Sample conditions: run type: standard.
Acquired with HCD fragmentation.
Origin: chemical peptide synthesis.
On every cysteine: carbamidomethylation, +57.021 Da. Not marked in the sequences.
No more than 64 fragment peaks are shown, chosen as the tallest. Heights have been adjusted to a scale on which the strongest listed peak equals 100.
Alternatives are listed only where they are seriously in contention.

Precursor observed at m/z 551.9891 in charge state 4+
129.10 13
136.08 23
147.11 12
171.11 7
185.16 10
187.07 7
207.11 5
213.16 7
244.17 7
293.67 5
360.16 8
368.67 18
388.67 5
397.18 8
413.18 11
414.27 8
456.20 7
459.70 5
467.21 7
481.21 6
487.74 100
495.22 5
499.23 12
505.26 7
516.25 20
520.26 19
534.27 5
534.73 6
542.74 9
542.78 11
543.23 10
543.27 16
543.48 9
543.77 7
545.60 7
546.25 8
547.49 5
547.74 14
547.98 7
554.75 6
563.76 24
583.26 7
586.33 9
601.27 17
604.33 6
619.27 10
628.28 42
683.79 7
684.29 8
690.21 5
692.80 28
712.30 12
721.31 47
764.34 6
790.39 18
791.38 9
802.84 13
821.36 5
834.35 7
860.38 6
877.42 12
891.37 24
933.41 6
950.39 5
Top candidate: SFHTQYGEEENCHPRGEK
Reliability: probable
Mods: only the fixed ones; Monoisotopic mass: 2203.9341 Da; Explained intensity: 44%; Bond coverage: 8 of 17; Observed mass: 2203.927 Da
Assignments: y1-H2O 129.10 | imm. Y 136.08 | y1 147.11 | int(GE) 187.07 | a2 207.11 | y5 2+ 293.67 | y12 3+ 481.21 | y8 2+ 499.23 | p-NH3 4+ 547.74 | p-NH3 4+ iso1 547.98 | y9-H2O 2+ 554.75 | y9 2+ 563.76 | b5-H2O 583.26 | y5 586.33 | b5 601.27 | y10-H2O 2+ 619.27 | y10 2+ 628.28 | y11-H2O 2+ 683.79 | y11-NH3 2+ 684.29 | y11 2+ 692.80 | y12-H2O 2+ 712.30 | y12 2+ 721.31 | b6 764.34 | y13 2+ 802.84 | b7 821.36 | b8 950.39